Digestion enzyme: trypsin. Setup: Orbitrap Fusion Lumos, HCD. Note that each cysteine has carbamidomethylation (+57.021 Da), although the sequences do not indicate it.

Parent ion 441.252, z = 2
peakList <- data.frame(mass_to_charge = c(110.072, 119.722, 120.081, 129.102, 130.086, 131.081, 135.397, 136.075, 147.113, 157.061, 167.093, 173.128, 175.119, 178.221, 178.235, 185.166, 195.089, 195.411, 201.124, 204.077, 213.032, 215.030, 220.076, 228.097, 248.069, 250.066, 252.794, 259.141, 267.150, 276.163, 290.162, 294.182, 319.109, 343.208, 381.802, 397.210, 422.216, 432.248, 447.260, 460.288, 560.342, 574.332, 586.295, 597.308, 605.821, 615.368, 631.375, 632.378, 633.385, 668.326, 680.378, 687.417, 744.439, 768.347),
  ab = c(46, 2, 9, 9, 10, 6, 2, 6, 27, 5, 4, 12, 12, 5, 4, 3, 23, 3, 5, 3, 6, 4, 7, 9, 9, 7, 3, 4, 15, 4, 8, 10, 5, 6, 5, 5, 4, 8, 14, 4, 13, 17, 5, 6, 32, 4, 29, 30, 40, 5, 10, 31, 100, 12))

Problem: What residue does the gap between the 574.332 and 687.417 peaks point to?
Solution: A residue mass of 113.084, that of leucine or isoleucine (L/I), matches the observed gap of 113.085.

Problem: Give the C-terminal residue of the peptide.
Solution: R (arginine).

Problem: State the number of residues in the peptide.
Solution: It has 8 residues.

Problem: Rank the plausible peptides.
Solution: HGLNAITR 0.99

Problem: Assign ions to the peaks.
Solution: 110.072 immonium H | 167.093 a2 | 175.119 y1 | 195.089 b2 | 259.141 y2-NH3 | 290.162 b3-H2O | 422.216 b4 | 432.248 parent-H2O++ | 460.288 y4 | 574.332 y5 | 687.417 y6 | 744.439 y7
Likely interfering peptide: SCALSNVK/2 at m/z 439.73, with 147.113 y1 | 248.069 b2 | 319.109 b3 | 447.260 y4 | 560.342 y5 | 631.375 y6